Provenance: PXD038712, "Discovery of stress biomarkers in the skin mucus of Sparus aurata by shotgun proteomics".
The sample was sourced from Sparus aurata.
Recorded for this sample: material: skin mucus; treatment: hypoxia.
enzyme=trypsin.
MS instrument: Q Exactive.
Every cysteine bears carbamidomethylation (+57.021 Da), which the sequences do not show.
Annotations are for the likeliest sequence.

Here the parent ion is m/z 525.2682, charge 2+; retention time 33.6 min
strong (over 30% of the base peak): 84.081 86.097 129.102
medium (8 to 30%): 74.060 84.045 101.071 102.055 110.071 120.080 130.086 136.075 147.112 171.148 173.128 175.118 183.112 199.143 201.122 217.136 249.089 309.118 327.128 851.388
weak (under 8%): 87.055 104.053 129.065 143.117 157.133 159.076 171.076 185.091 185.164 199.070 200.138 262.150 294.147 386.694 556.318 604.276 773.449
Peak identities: 84.081 imm(K-NH3) | 86.097 imm(L/I) | 87.055 imm(N) | 104.053 imm(M) | 129.102 y1-H2O | 130.086 y1-NH3 | 147.112 y1 | 171.148 a2 | 199.143 b2 | 851.388 y8
Leading candidate: VVLDSMGNSK - 0.60